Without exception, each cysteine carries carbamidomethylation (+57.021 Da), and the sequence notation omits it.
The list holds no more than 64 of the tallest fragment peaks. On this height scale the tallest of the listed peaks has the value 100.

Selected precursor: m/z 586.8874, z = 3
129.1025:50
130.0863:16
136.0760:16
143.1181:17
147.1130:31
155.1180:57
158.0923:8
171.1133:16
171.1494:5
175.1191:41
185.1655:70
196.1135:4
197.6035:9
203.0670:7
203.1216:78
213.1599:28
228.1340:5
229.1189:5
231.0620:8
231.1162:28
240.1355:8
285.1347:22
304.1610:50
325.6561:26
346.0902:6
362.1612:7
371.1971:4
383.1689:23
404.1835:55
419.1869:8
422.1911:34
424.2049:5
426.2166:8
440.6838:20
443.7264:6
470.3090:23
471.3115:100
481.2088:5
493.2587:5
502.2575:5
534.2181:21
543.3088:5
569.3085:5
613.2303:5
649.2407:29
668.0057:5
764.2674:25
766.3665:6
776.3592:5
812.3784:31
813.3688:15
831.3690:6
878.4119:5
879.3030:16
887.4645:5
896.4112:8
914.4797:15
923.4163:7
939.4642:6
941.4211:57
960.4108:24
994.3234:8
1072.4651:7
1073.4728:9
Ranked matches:
1) HFHLDDDDDDDDER (0.99)
Calculated monoisotopic mass: 1757.6401 Da
Error: +0.1 ppm
Explained intensity: 32%
Organism: Paracoccus denitrificans
Observed mass: 1757.640 Da
Order taken from the database: H1-F2, L4-D5
Interpreted peaks: 404.1835 b3-H2O | 304.1610 y2 | 175.1191 y1 | 422.1911 b3 | 649.2407 y5 | 325.6561 b5^2 | 764.2674 y6 | 383.1689 b6^2 | 285.1347 b2 | 534.2181 y4 | 440.6838 b7^2 | 879.3030 y7 | 419.1869 y3 | 158.0923 y1-NH3 | 994.3234 y8 | 346.0902 internal-DDD | 613.2303 b10^2

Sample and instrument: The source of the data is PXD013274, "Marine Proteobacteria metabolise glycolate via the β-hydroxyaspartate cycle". The specimen is from Paracoccus denitrificans PD1222. Conditions of this sample: strain: PD1222; material: cells; time: mid-exponential phase; extract: SDS lysate, tryptic peptides (SP3). Protein cleavage by trypsin. Which instrument? Q Exactive.